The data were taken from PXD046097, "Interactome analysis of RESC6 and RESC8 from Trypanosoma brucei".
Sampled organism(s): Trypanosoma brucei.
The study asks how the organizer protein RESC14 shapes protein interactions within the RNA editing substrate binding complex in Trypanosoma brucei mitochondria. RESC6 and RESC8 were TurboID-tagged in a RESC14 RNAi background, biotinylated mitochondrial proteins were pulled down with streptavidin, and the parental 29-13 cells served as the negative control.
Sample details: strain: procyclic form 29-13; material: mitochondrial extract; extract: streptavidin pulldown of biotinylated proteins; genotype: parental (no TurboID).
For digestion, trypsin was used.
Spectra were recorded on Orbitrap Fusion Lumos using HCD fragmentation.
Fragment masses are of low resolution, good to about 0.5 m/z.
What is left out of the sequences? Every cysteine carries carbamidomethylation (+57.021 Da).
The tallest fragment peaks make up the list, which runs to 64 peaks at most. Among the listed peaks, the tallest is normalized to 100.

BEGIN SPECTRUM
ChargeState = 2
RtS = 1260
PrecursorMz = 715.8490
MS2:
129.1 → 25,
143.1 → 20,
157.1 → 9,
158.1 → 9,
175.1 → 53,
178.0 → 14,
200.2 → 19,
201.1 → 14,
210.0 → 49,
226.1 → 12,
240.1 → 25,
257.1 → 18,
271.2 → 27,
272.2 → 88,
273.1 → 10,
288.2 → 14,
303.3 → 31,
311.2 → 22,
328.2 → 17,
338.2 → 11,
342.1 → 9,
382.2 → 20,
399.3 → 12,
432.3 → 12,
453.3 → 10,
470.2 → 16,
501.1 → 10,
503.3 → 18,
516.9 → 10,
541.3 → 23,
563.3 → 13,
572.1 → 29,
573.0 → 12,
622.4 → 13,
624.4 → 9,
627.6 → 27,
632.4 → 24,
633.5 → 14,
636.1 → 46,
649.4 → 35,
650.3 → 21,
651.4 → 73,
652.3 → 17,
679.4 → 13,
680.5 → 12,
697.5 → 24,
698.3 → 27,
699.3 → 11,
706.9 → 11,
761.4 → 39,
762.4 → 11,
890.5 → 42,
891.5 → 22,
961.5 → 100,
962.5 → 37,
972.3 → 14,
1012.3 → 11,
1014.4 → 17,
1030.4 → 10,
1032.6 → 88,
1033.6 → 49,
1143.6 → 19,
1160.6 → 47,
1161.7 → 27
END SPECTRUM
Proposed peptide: AAQQAAEEEAEKR
Conf.: 0.99
Alternatives: n/a
Modifications: none; Elemental formula: C57H95N19O24; Mass error: +2.6 ppm; Explained intensity: 48%; Residues whose order the peaks leave open: none
Peak labels: 961.5 [y8] | 1032.6 [y9] | 175.1 [y1] | 1033.6 [y9 isotope] | 1160.6 [y10] | 890.5 [y7] | 761.4 [y6] | 962.5 [y8 isotope] | 303.3 [y2] | 271.2 [b3] | 1161.7 [y10 isotope] | 632.4 [y5] | 541.3 [b6] | 891.5 [y7 isotope] | 143.1 [b2] | 382.2 [b4-NH3] | 503.3 [y4] | 470.2 [b5] | 432.3 [y3] | 399.3 [b4] | 706.9 [precursor-H2O 2+] | 762.4 [y6 isotope] | 453.3 [b5-NH3] | 516.9 [y9 2+] | 158.1 [y1-NH3] | 157.1 [y1-H2O]